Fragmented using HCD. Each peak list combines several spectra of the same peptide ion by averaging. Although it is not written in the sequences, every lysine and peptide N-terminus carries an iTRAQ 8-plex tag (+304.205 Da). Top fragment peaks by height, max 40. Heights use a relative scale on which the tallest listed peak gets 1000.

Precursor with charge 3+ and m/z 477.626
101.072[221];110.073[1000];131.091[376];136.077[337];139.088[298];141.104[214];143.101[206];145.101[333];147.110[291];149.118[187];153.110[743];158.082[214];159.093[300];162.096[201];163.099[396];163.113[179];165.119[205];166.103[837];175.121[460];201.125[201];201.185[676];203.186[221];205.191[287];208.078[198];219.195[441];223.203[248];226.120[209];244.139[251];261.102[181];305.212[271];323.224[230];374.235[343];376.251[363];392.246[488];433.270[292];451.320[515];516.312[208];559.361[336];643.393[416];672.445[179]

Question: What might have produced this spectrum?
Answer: AGTPQITILGR
Match probability: 99%

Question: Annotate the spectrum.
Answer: 101.072: imm Q | 175.121: y1 | 305.212: whole tag | 376.251: b1 | 392.246: y7-17^2 | 433.270: b2 | 516.312: b3-18 | 559.361: y5 | 672.445: y6

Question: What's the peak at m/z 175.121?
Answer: m/z: 175.121 | Ion: y1 | Description: the last residue (R), charge 1+

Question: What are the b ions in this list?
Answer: b1 and b2.

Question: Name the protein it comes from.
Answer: Ribonuclease P protein component (rnpA, P0A7Y8), residues 28 to 38.

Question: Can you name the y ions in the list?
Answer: y1, y5 and y6.